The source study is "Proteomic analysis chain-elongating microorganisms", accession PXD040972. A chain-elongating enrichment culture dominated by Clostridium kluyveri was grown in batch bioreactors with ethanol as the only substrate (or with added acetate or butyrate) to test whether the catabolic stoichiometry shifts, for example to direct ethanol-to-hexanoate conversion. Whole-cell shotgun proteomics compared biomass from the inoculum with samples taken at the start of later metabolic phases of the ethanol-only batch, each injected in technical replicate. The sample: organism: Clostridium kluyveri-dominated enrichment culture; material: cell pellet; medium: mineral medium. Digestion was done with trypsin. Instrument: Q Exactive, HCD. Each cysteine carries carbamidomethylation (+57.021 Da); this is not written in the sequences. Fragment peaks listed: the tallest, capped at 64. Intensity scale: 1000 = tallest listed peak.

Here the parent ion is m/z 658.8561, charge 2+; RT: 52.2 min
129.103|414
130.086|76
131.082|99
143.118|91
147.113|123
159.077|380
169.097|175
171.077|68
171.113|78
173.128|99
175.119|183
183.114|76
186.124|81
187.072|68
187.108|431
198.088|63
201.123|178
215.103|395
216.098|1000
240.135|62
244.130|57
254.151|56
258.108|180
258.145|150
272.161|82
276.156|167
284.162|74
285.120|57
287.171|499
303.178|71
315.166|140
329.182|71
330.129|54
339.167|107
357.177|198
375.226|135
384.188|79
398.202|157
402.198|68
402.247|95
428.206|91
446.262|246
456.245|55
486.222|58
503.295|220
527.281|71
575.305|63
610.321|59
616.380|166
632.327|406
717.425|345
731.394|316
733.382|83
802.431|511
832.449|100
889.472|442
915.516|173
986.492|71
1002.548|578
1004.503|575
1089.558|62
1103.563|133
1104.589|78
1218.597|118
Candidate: TGGVSIAVGEAVEK, probability 0.99
Modified residues: none
Elemental formula: C56H97N15O21
Precursor error: -0.5 ppm
Intensity explained: 64%
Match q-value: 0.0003
Precursor neutral mass: 1315.698 Da
Assignments:
216.098: b(3)
1002.548: y(10)
802.431: y(8)
287.171: a(4)
187.108: internal-VS
129.103: y(1)-18
632.327: y(6)
159.077: b(2)
731.394: y(7)
446.262: y(4)
357.177: internal-AVGE
258.108: internal-GEA
201.123: internal-SI
169.097: internal-VS-18
915.516: y(9)
276.156: y(2)
258.145: y(2)-18
315.166: b(4)
375.226: y(3)
147.113: y(1)
173.128: internal-SI-28
131.082: a(2)
143.118: internal-AV-28
272.161: internal-SIA
384.188: b(5)-18
171.113: internal-AV
130.086: y(1)-17
183.114: internal-SI-18
402.198: b(5)
187.072: internal-GE
198.088: b(3)-18
575.305: y(5)
244.130: internal-GVS
254.151: internal-SIA-18
Further peaks fit a co-eluting peptide: VDVDGDTLTVQR/2 at m/z 659.34, with y(1) 175.119, b(2) 215.103, y(2) 303.178, y(3) 402.247, b(5) 486.222, y(4) 503.295, y(5) 616.380, y(6) 717.425, y(7) 832.449, y(8) 889.472, y(9) 1004.503, y(10) 1103.563, y(11) 1218.597